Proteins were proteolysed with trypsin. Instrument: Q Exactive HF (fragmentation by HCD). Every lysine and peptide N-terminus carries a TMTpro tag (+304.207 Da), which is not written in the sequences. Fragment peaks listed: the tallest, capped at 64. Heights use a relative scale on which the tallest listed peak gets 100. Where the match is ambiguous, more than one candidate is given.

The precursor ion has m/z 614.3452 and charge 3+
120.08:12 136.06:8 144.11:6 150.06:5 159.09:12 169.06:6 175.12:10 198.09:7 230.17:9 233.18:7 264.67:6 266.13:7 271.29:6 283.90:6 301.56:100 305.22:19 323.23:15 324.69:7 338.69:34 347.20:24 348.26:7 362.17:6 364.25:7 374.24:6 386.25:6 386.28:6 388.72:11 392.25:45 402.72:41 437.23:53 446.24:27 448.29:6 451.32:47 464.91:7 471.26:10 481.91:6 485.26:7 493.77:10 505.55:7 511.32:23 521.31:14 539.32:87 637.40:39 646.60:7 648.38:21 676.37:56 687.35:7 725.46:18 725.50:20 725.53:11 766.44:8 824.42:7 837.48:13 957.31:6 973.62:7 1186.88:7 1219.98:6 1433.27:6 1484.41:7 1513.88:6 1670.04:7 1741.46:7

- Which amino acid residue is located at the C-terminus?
  Residue: lysine (K).

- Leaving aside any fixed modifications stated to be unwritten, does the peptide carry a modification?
  No, there is none to report.

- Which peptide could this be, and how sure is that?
  SFHQSLAEWK
Confidence in the match: firm, 99%
Close rivals: -

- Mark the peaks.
  F immonium at 120.08, W immonium at 159.09, internal HQ at 266.13, intact tag at 305.22, b3²⁺ at 338.69, a1 at 364.25, b1 at 392.25, b4²⁺ at 402.72, b5-H2O²⁺ at 437.23, b5²⁺ at 446.24, y1 at 451.32, b6-H2O²⁺ at 493.77, a2 at 511.32, b2-H2O at 521.31, b2 at 539.32, y2 at 637.40, a3 at 648.38, b3 at 676.37, b9-NH3²⁺ at 687.35, y3 at 766.44, y4 at 837.48

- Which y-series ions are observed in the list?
  y1, y2, y3 and y4.

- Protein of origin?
  Sodium/potassium-transporting ATPase subunit beta-3 (Atp1b3, P97370), residues 8 to 17.